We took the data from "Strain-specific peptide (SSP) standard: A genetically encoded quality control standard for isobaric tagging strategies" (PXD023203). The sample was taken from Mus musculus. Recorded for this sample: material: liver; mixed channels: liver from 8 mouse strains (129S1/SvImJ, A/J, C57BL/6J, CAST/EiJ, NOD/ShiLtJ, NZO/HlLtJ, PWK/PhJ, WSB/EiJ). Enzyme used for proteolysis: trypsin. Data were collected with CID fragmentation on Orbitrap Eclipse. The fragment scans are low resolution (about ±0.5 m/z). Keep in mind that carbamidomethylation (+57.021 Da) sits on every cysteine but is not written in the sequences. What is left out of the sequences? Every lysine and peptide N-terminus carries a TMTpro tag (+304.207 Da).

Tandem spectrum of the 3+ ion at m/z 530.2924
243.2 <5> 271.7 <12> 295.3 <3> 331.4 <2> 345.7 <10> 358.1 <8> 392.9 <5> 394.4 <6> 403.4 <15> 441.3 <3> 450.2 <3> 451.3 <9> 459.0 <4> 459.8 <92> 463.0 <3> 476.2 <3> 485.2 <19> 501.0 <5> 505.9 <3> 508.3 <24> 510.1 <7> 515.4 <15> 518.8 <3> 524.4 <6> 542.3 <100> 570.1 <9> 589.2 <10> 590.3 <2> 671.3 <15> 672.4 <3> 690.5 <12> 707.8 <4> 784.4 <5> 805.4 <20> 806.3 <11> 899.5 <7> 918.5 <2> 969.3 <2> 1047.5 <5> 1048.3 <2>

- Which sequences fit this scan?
  GNLTDLEPNGVR (0.99)

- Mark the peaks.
  542.3 [y5] | 271.7 [y5^2] | 671.3 [y6] | 784.4 [y7] | 392.9 [y7^2] | 899.5 [y8] | 450.2 [y8^2] | 501.0 [y9^2] | 476.2 [b2] | 690.5 [b4] | 345.7 [b4^2] | 805.4 [b5] | 403.4 [b5^2] | 918.5 [b6] | 459.8 [b6^2] | 1047.5 [b7] | 707.8 [b11^2] | 441.3 [y8-H2O^2] | 515.4 [b7-H2O^2] | 806.3 [b5 13C] | 1048.3 [b7 13C]

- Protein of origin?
  4-hydroxyphenylpyruvate dioxygenase (Hpd, P49429), residues 379 to 390.

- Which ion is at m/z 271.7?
  The peak at m/z 271.7 belongs to y5^2, i.e. the last 5 residues (PNGVR), charge 2+.

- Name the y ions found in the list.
  y5, y6, y7, y8 and y9.

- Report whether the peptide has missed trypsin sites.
  No.